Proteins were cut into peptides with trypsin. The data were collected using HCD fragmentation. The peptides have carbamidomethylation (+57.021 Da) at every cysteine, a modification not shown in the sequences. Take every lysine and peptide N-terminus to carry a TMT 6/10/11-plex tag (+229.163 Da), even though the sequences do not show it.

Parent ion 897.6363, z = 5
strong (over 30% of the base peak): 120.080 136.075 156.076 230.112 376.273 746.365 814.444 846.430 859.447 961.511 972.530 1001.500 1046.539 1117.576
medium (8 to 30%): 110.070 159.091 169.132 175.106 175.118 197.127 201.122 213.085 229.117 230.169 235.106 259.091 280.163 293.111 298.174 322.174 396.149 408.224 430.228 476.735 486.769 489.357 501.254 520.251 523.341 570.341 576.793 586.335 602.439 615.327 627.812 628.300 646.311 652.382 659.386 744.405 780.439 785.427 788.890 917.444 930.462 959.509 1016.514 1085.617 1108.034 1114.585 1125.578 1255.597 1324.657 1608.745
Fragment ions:
156.076 y1
1001.500 y15^2
586.335 b3
814.444 b5
961.511 b6
1324.657 b9
396.149 y3-H2O
280.163 int. PVT-H2O
298.174 int. PVT
570.341 int. PDK
110.070 imm. H
120.080 imm. F
136.075 imm. Y
230.169 whole tag
Top candidate: LNEIDFYEAFMEEPVTIPDKPNSEEEIVSFVEEH (0.60) or none of these (0.40)
Measured neutral mass: 4483.145 Da